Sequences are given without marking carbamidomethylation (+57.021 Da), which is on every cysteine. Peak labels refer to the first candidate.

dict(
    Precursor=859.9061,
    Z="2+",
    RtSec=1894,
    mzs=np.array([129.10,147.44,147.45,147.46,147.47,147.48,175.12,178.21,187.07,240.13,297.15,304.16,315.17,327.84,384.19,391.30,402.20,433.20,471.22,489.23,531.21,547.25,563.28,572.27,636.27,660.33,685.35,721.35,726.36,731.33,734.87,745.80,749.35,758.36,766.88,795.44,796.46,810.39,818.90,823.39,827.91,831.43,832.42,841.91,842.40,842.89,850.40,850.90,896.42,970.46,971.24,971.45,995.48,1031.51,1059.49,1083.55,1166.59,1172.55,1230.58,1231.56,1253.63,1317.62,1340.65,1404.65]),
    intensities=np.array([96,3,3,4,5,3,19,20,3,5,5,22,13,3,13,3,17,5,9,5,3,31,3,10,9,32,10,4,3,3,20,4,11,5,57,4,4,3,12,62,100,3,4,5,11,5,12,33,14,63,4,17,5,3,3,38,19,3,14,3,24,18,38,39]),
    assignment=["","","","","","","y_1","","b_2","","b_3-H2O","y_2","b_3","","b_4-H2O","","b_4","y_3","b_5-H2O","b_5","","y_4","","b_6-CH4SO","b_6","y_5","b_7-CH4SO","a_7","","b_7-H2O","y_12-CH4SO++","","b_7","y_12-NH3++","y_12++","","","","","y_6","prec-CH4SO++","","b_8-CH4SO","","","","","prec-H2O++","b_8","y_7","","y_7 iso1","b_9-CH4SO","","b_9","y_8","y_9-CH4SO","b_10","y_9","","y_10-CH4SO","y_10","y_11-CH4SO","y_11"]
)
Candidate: GEKSSM(+15.99)LFYINEER (very high)
Molecular formula: C74H115N19O26S
Theoretical neutral mass: 1717.7981 Da
Precursor mass error: -0.3 ppm
Intensity explained: 78%
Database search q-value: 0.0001
Observed mass: 1717.798 Da
Order taken from the database: G1-E2

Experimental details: Sample conditions: run type: standard; material: synthetic tryptic peptide pool. Spectra were acquired by HCD fragmentation; the instrument was Orbitrap Fusion ETD. Sample: chemically synthesised peptides.